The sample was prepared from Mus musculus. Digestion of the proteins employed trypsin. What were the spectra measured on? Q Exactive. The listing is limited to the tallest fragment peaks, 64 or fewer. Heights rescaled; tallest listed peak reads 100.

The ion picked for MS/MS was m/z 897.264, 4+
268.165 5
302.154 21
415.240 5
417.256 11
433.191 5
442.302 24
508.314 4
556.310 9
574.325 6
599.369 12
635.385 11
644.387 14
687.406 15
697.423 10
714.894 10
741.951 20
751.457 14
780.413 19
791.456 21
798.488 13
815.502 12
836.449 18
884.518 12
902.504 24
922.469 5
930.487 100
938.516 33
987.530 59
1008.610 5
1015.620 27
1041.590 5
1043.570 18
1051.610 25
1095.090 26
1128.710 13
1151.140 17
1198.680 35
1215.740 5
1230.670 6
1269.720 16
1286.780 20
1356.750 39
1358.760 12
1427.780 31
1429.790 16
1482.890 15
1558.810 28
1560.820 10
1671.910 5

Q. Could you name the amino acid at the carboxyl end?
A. Residue: arginine (R).

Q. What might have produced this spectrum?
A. KISLPLYSILSALTILGMIMASAFLFFNIKNR
Confidence: 99%
Runners-up: none

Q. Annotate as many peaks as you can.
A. 930.49 y16++, 1356.75 y11+, 1198.68 y9+, 938.52 y7+, 1427.78 y12+, 1558.81 y13+, 1015.62 b9+, 1051.61 y8+, 442.30 b4+, 302.15 internal LGM, 791.46 y6+, 741.95 b14-H2O++, 1286.78 b12+, 836.45 y14++, 1043.57 y18++, 1269.72 y10+, 687.41 internal PLYSIL, 1482.89 b14-H2O+, 644.39 y5+, 798.49 b7-NH3+, 1128.71 b10+, 599.37 b11-H2O++, 815.50 b7+, 884.52 b8-H2O+, 417.26 y3+, 635.39 b12-NH3++, 574.33 internal PLYSI, 415.24 internal ILGM, 1215.74 b11+, 1671.91 y14+, 508.31 b9++

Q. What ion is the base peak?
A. m/z 930.487 is labelled y16++, which refers to the last 16 residues (GMIMASAFLFFNIKNR), charge 2+.